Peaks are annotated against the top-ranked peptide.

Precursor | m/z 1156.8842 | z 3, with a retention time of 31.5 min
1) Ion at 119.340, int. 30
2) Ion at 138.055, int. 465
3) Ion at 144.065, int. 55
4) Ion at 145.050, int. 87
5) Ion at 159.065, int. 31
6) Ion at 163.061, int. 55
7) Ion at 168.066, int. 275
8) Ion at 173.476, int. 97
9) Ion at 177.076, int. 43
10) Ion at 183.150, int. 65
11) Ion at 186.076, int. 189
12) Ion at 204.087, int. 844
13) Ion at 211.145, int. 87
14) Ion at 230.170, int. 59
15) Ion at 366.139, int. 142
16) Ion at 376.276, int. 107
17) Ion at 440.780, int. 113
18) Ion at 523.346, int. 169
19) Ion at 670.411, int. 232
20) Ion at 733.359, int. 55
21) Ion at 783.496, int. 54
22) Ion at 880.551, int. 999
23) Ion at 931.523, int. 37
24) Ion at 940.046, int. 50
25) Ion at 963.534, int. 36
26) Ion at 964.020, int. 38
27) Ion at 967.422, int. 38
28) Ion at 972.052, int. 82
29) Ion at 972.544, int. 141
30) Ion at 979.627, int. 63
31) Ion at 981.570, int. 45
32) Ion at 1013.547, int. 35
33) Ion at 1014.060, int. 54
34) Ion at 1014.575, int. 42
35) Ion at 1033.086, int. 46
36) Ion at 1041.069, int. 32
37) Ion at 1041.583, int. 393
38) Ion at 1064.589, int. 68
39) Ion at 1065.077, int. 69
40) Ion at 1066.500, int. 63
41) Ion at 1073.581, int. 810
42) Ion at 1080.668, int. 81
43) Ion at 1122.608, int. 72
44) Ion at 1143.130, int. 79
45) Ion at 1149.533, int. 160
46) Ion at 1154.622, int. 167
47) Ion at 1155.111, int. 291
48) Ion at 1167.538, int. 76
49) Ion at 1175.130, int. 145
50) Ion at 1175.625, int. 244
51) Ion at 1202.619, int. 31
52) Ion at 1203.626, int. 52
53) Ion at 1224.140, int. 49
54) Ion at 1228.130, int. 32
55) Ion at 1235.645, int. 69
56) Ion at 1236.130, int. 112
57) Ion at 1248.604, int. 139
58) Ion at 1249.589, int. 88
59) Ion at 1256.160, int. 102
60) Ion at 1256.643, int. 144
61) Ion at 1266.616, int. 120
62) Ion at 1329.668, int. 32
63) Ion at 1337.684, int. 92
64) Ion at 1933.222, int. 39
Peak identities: 138.055 = HexNAc fragment oxonium, 144.065 = HexNAc fragment oxonium, 168.066 = HexNAc-2H2O oxonium, 183.150 = int PL-CO, 186.076 = HexNAc-H2O oxonium, 204.087 = HexNAc oxonium, 211.145 = int PL, 230.170 = whole tag, 366.139 = HexHexNAc oxonium, 376.276 = y1, 440.780 = y5++, 523.346 = y2, 670.411 = y3, 783.496 = y4, 880.551 = y5, 979.627 = y6, 1073.581 = Y1++, 1080.668 = y7, 1175.130 = Y2++, 1175.625 = Y2++ iso1, 1256.643 = b10-NH3
Suggested sequence: (+229.16)-ANDSM(+15.99)VTVPLFFK(+229.16) plus an N-glycan near 1525 Da; its composition is open, taking the precursor as the M+1 isotope peak
Estimated confidence: probable, 90%
Not ruled out: none
Precursor neutral mass: 3467.631 Da

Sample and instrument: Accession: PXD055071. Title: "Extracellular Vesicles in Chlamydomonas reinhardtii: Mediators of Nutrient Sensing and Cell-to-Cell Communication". Origin (species): Chlamydomonas reinhardtii. Conditions of this sample: material: extracellular vesicles from culture medium. Digest: trypsin. MS instrument: Orbitrap Fusion | fragmentation: HCD.